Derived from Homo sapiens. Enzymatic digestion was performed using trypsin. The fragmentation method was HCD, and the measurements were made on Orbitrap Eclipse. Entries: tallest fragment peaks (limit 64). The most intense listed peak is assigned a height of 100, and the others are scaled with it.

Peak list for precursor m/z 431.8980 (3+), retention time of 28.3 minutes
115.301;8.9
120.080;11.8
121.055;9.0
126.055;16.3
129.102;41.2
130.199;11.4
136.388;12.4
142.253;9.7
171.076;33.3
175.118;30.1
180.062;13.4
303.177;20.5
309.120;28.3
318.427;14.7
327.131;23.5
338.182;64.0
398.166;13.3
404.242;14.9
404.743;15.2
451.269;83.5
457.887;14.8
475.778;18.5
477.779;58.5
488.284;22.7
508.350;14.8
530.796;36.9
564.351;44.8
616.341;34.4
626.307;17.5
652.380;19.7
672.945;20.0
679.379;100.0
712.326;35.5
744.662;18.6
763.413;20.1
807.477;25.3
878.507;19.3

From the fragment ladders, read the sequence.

The precursor sits at m/z 431.8980 with charge 3+, so the neutral mass is 1292.672 Da.

y ions, from the C-terminus, starting at water plus a proton (19.018):
y1 175.118: +156.100 = R
y2 338.182: +163.064 = Y
y3 451.269: +113.087 = L/I
y4 564.351: +113.082 = L/I
y5 679.379: +115.028 = D
y6 807.477: +128.098 = K
y7 878.507: +71.030 = A
Last y -> MH+ (whole peptide): 415.17 = an unresolved gap

Putting the steps together: {415.17}AKDLLYR. This is not a full sequence. Leu and Ile weigh the same, so both are written L.

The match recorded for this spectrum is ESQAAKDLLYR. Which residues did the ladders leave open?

ESQA weighs 415.170, for the gap of 415.17.
Calculated mass 1292.672 Da; observed 1292.672 Da.

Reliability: 0.99
Interpreted peaks: y1 at 175.118 | b3-H2O at 327.131 | y2 at 338.182 | b4-H2O at 398.166 | y6++ at 404.242 | y6++ isotope at 404.743 | y3 at 451.269 | y9-NH3++ at 530.796 | y4 at 564.351 | y5 at 679.379 | b7-H2O at 712.326 | y6 at 807.477 | y7 at 878.507